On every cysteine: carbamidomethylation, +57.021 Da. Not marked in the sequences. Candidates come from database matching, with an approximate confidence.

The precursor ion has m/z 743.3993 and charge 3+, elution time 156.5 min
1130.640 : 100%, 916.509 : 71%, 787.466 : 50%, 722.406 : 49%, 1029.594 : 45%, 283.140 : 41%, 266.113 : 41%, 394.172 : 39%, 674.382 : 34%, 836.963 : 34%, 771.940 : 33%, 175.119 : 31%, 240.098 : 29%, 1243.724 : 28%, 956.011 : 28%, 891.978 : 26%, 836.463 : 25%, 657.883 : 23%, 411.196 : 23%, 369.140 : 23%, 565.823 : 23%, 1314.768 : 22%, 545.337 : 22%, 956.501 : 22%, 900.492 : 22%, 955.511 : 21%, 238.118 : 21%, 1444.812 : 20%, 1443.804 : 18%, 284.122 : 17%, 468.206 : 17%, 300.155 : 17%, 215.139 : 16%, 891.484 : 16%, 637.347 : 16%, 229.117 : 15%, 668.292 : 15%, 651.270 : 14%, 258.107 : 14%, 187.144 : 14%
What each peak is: [(175.119, "y1 +R"), (545.337, "y4 +ELK"), (674.382, "y5 +E"), (787.466, "y6 +L"), (916.509, "y7 +E"), (1029.594, "y8 +L"), (1130.640, "y9 +T"), (565.823, "y9(2+)"), (1243.724, "y10 +I"), (1314.768, "y11 +A"), (657.883, "y11(2+)"), (1443.804, "y12 +E"), (722.406, "y12(2+)"), (771.940, "y13(2+) +V"), (836.463, "y14(2+) +E"), (900.492, "y15(2+) +Q"), (891.484, "y15-18(2+)"), (891.978, "y15-17(2+)"), (955.511, "y16-18(2+)"), (956.011, "y16-17(2+)"), (283.140, "b2-18"), (284.122, "b2-17"), (411.196, "b3-18"), (187.144, "int(IT-28)"), (215.139, "int(IT)"), (229.117, "int(EV)"), (240.098, "int(QE-18)"), (258.107, "int(QE)"), (300.155, "int(VEA)"), (836.963, "y14(2+) isotope"), (1444.812, "y12 isotope")]
Interpretation: [+43.0058]-EKQQEVEAITLELEELKR, 0.99
Chemical formula: C95H162N26O35
Theoretical neutral mass: 2227.1696 Da
Explained intensity: 82%
Cleavages seen: 13 of 17
Protein match: Structural maintenance of chromosomes protein 2 (SMC2, O95347)

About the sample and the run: Source organism: Homo sapiens. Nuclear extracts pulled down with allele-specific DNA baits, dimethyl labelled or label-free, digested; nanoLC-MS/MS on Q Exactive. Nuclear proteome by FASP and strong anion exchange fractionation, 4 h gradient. The protein sample was treated with trypsin for digestion. Fragmented by HCD.